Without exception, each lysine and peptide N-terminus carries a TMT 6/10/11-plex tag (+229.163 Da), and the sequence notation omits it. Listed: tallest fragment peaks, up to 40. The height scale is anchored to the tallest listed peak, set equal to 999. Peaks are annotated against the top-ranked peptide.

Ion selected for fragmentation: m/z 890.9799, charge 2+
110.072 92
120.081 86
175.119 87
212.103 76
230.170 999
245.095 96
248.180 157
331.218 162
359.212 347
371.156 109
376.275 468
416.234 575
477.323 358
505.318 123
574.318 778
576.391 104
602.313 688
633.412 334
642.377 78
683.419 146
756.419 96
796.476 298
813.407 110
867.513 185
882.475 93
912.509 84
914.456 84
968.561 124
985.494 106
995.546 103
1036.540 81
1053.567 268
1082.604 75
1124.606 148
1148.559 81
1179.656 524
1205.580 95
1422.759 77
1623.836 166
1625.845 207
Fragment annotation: internal PN 212.103 | whole tag 230.170 | a1 331.218 | b1 359.212 | y1 376.275 | b2 416.234 | y2 477.323 | a3 574.318 | y3 576.391 | b3 602.313 | y4 633.412 | y5 796.476 | b5 813.407 | y6 867.513 | prec-17(2+) 882.475 | b6 914.456 | y7 968.561 | b7 985.494 | y8 1082.604 | b8 1148.559 | y9 1179.656 | b9 1205.580 | y11 1422.759
Peptide candidates:
- EGWPNTAYGVTK | 0.99
Elemental formula: C76[13C]8H127N17[15N]2O23; Theoretical neutral mass: 1779.9561 Da; Precursor error: -6.1 ppm; Matched intensity: 76%; Backbone bonds with an ion: 11 of 11; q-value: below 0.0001; Protein match: Carbonyl reductase (NADPH) (LOC100061787, A0A3Q2IFZ6); Location: 187-198; Observed mass: 1779.945 Da

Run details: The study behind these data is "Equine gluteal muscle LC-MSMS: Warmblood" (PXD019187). The sample under study is from Equus caballus. Experimental condition: strain: Warmblood; material: gluteus medius muscle; mixed groups: myofibrillar myopathy and control horses in one TMT10 set; extract: RIPA buffer protein extract, tryptic peptides. Protein digestion was performed with trypsin. Mass spectrometer: Q Exactive HF.